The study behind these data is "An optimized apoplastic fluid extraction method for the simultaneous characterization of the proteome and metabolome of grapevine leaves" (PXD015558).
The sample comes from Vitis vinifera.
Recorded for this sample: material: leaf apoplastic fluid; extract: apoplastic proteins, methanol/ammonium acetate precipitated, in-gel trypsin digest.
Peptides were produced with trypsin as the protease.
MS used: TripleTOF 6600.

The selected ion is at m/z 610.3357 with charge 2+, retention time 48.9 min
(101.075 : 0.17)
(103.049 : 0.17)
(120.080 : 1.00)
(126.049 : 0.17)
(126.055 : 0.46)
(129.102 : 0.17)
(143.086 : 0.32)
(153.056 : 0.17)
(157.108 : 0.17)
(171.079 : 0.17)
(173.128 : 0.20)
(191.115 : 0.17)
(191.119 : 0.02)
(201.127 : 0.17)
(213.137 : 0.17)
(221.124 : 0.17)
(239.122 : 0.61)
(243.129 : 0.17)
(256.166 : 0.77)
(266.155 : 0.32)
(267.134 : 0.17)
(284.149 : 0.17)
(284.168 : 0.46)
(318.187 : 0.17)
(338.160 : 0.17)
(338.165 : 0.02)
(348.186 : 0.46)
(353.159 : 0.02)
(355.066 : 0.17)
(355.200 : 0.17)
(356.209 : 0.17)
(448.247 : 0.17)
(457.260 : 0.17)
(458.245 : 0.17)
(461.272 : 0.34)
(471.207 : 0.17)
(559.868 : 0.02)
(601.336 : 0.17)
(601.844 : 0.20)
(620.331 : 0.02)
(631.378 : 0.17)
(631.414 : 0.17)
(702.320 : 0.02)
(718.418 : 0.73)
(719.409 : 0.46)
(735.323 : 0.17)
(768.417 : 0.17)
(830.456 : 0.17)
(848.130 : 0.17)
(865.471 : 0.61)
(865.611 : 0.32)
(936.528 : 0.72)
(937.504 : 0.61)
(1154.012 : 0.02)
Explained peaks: 120.080 [imm F], 256.166 [a2], 718.418 [y7], 936.528 [y9], 865.471 [y8], 284.168 [b2], 348.186 [y3], 461.272 [y4], 143.086 [a1], 266.155 [b2-H2O], 173.128 [LS-CO internal], 601.844 [prec-NH3²⁺], 129.102 [y1-H2O], 171.079 [b1], 201.127 [LS internal], 267.134 [b2-NH3], 355.200 [b3], 601.336 [prec-H2O²⁺], 631.378 [y6], 338.165 [b3-NH3]
Potential peptides:
1. (ac)-QIAFSGILSNK: 80%
Observed mass: 1218.657 Da